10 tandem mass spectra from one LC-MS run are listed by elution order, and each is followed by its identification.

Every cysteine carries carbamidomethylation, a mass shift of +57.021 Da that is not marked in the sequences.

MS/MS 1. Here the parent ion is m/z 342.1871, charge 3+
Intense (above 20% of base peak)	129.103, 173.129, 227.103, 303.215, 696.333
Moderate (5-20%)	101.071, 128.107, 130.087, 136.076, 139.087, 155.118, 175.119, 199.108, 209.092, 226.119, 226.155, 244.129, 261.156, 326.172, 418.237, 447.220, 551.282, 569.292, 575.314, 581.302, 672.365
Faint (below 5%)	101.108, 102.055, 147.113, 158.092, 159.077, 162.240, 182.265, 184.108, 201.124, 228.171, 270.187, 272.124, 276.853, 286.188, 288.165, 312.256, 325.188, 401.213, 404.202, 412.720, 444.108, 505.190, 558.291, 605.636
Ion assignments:
303.22	y2+
173.13	a2+
696.33	y5+
175.12	y1+
136.08	immonium Y
418.24	y3+
581.30	y4+
101.11	immonium K
404.20	y6-NH3++
201.12	b2+
412.72	y6++
286.19	y2-NH3+
401.21	y3-NH3+
158.09	y1-NH3+
Peptide: TVKDYDKR 99%

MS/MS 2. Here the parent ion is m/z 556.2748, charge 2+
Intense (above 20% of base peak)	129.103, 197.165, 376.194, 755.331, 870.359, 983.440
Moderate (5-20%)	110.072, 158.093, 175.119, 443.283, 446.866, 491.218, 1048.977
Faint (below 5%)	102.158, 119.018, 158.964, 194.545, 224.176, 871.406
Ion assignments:
870.36	y7+
755.33	y6+
983.44	y8+
376.19	y3+
175.12	y1+
158.09	y1-NH3+
491.22	y4+
224.18	b2-H2O+
Peptide: KIDTYDSNR 99%

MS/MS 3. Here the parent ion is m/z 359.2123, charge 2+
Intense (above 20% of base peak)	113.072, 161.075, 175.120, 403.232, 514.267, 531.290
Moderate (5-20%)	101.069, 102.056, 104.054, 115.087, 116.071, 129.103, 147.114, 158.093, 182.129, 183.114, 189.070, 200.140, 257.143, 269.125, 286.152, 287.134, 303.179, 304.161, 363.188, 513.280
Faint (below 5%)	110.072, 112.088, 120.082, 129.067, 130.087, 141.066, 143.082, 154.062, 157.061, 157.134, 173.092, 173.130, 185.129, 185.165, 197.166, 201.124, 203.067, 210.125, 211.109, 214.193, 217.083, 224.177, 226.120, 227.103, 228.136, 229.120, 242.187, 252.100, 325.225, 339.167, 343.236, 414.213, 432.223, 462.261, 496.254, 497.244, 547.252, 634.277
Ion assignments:
129.10	y1-H2O+
115.09	a2+
102.06	immonium E
363.19	y3+
147.11	y1+
130.09	y1-NH3+
462.26	y4+
143.08	b2+
Peptide: AAIVSEK 90%

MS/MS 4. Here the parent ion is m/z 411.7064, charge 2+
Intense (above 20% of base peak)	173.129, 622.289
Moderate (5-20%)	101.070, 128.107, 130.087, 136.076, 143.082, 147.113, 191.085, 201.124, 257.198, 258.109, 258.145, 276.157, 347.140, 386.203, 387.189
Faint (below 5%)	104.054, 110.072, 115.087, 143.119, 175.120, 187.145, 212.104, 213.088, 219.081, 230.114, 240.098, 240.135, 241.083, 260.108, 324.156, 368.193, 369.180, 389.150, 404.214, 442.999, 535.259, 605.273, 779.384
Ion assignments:
173.13	a2+
622.29	y5+
387.19	y3-NH3+
101.07	immonium Q
258.15	y2-H2O+
147.11	y1+
386.20	y3-H2O+
201.12	b2+
276.16	y2+
191.09	int. SM-CO
258.11	int. QE
130.09	y1-NH3+
347.14	int. SMQ
219.08	int. SM
404.21	y3+
240.10	int. QE-H2O
535.26	y4+
260.11	int. MQ
104.05	immonium M
230.11	int. QE-CO
368.19	y6++
389.15	int. MQE
Peptide: SLSMQEK 99%

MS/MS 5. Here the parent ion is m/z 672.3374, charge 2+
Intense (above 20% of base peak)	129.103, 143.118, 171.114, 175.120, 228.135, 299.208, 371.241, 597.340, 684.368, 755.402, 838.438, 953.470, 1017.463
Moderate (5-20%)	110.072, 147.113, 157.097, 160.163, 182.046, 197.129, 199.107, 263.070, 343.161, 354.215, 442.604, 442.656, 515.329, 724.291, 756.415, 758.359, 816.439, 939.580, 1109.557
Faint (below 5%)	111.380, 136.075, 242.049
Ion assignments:
953.47	y9-CH4SO+
597.34	y5+
129.10	int. GV-CO
228.14	b3+
684.37	y6+
171.11	b2+
838.44	y8-CH4SO+
175.12	y1+
755.40	y7+
143.12	a2+
1017.46	y9+
371.24	y3+
354.22	y3-NH3+
263.07	int. DM(+15.99)
1109.56	y11-CH4SO+
157.10	int. GV
343.16	int. AGVD
197.13	int. PV
Peptide: VAGVDM(+15.99)ASPEPVR 99%

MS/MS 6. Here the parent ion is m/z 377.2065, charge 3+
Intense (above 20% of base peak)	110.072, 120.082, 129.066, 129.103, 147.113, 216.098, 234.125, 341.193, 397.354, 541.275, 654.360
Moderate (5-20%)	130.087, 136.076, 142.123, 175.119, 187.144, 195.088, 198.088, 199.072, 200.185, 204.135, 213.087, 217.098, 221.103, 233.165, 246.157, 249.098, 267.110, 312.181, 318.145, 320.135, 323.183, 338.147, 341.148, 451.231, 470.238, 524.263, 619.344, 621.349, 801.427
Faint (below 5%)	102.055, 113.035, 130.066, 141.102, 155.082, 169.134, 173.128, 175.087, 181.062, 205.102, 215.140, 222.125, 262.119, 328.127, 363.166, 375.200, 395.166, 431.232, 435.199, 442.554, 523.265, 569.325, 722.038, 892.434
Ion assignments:
120.08	immonium F
110.07	immonium H
129.10	y1-H2O+
341.19	y3+
216.10	int. TN
541.28	y5+
234.13	int. NF-CO
147.11	y1+
654.36	y6+
195.09	int. HG
204.14	y2+
187.14	a2+
130.09	y1-NH3+
338.15	int. AEH
801.43	y7+
323.18	y3-H2O+
267.11	int. EH
320.14	int. AEH-H2O
249.10	int. EH-H2O
198.09	int. TN-H2O
470.24	y4+
451.23	int. LAEH
102.06	immonium E
523.27	y5-H2O+
215.14	b2+
363.17	int. TNF
262.12	int. NF
395.17	int. AEHG
Peptide: ITNFLAEHGK 99%

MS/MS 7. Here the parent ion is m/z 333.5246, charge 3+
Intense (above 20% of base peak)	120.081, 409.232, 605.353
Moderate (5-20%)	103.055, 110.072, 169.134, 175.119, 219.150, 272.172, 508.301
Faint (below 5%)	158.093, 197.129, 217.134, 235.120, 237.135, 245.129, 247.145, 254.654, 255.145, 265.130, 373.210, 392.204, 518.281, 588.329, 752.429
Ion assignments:
120.08	immonium F
605.35	y5+
409.23	y3+
508.30	y4+
272.17	y2+
219.15	a2+
110.07	immonium H
169.13	int. PV-CO
175.12	y1+
255.15	y2-NH3+
197.13	int. PV
217.13	int. FP-CO
392.20	y3-NH3+
237.14	int. VH
245.13	int. FP
588.33	y5-NH3+
247.15	b2+
235.12	int. HP
254.65	y4++
752.43	y6+
158.09	y1-NH3+
Peptide: FVFPVHPR 99%

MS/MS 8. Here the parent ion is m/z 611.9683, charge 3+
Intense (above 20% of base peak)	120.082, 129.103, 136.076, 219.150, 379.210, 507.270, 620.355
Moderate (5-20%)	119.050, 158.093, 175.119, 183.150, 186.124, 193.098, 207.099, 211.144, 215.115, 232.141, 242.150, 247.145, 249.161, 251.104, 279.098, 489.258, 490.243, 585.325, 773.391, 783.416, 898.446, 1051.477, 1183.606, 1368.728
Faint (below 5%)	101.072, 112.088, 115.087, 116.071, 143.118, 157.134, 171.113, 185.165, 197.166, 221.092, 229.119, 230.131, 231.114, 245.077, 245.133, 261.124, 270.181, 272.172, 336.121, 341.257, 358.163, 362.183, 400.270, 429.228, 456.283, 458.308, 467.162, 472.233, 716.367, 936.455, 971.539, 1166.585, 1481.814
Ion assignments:
136.08	immonium Y
507.27	y4+
120.08	immonium F
620.36	y5+
379.21	y3+
783.42	y6+
175.12	y1+
1051.48	b9+
490.24	y4-NH3+
898.45	y7+
211.14	b2-NH3+
242.15	int. IQ
232.14	y2+
193.10	int. GY-CO
158.09	y1-NH3+
251.10	int. YD-CO
773.39	b7+
279.10	int. YD
585.33	b5+
215.12	y2-NH3+
489.26	y4-H2O+
362.18	y3-NH3+
456.28	b4+
101.07	immonium Q
358.16	int. LDE
221.09	int. GY
336.12	int. GYD
341.26	b3+
467.16	int. MGYD
936.46	b8+
229.12	int. LD
245.08	int. DE
716.37	b6+
112.09	immonium R-NH3
Peptide: KVLDEMGYDYIQFGR 99%
Looks chimeric with: FVYPLVGLAIGKPDENTQVKPR, charge 4, m/z 611.10; its peaks: b2+ 247.15, y2+ 272.17, y3+ 400.27, y10+ 1183.61, y12+ 1368.73, y13+ 1481.81

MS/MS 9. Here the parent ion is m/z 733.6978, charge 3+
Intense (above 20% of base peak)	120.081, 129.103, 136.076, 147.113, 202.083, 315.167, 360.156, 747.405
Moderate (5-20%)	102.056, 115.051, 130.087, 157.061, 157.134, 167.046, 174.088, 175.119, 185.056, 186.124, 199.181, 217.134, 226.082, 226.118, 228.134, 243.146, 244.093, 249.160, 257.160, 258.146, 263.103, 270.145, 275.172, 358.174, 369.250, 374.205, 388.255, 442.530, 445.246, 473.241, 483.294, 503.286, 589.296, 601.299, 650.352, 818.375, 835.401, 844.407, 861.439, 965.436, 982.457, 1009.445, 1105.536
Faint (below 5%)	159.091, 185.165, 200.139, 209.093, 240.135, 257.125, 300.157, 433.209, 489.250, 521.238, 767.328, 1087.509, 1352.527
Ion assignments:
202.08	b2+
747.41	y6+
360.16	int. PFD
120.08	immonium F
129.10	y1-H2O+
136.08	immonium Y
315.17	b3+
147.11	y1+
258.15	y2-NH3+
503.29	y4+
374.21	y6++
601.30	int. PFDLQ
185.06	b2-NH3+
388.26	y3+
174.09	a2+
102.06	immonium E
130.09	y1-NH3+
244.09	int. NE
263.10	int. DF
226.08	int. NE-H2O
257.16	y2-H2O+
473.24	int. PFDL
358.17	int. NKD
818.38	b7-NH3+
835.40	b7+
965.44	b8-NH3+
243.15	int. NK
650.35	y5+
275.17	y2+
861.44	y7+
982.46	b8+
228.13	int. NL
521.24	int. YNKD
200.14	int. NL-CO
1087.51	y9-NH3+
Peptide: SNLYNKDFLNENPFDLQK 99%

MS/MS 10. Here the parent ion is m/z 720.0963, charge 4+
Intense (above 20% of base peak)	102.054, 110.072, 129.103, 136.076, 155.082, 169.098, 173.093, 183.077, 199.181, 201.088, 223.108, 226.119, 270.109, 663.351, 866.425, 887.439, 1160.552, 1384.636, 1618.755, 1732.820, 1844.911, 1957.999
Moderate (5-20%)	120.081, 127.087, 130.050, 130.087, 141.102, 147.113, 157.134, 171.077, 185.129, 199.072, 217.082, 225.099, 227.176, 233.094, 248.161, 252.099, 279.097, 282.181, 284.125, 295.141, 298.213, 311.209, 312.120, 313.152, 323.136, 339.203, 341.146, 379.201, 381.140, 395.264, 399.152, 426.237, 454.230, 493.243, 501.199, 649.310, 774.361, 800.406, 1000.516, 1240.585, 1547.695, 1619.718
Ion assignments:
136.08	immonium Y
155.08	int. GP
102.05	a1+
1618.76	y14+
1844.91	y16+
173.09	a2+
183.08	b2-H2O+
1384.64	y12+
866.43	y15++
201.09	b2+
110.07	immonium H
887.44	y8+
169.10	int. PA
226.12	int. GPA
129.10	y1-H2O+
1958.00	y17+
1160.55	y10+
270.11	int. DGP
663.35	y6+
199.18	int. II-CO
341.15	int. DGPA
199.07	int. ES-H2O
227.18	int. II
282.18	int. PAI
217.08	int. ES
493.24	y4+
298.21	int. AII
774.36	y13++
312.12	b3-H2O+
147.11	y1+
248.16	y2+
130.09	y1-NH3+
1000.52	y9+
127.09	int. GP-CO
800.41	y7+
399.15	b4-H2O+
225.10	int. SH
339.20	int. GPAI
185.13	int. AI
141.10	int. PA-CO
649.31	y11++
157.13	int. AI-CO
233.09	int. MT
1547.70	y13+
395.26	int. PAII
379.20	y3+
279.10	int. YD
Peptide: EAESYDGPAIIIAYSHCISHGINMTK 99%

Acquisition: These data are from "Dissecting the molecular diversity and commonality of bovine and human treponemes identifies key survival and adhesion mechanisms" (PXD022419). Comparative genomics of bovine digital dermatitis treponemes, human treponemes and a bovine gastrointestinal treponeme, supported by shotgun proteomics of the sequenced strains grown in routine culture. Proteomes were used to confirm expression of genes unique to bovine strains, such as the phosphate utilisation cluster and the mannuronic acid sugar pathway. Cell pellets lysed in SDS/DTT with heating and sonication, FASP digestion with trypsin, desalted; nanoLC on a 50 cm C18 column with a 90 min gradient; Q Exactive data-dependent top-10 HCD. Sample details: material: cell pellet. Peptides were generated by digestion with trypsin. The mass spectrometer was Q Exactive.